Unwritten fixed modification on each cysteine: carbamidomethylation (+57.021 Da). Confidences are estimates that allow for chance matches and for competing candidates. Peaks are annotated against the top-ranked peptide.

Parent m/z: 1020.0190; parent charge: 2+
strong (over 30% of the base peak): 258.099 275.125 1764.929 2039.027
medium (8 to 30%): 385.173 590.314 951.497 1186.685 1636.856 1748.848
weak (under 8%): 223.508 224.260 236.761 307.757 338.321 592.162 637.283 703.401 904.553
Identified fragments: b_2 (275.125); prec (2039.027); y_17 (1764.929); b_3-18 (385.173); y_16 (1636.856); y_12 (1186.685); y_6 (590.314); y_18(2+) (951.497); y_7 (703.401); b_5 (637.283)
Matches: {"HHQAYTDGLNKALGSLDAK": "90%"}
Molecular formula: C88H139N27O29; Calculated mass: 2038.0232 Da; Share of listed intensity explained: 76%; Cleavages seen: 7 of 18; From protein: Superoxide dismutase (sodA, A0A060HP82); Species: Nitrososphaera viennensis; Neutral mass: 2038.023 Da

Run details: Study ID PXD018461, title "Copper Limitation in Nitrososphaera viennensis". The biological material was derived from Nitrososphaera viennensis EN76. Digestion was done with trypsin. Mass spectrometer used: Q Exactive Plus. Where isotope peaks gave a fragment's charge, it was converted to its singly charged m/z.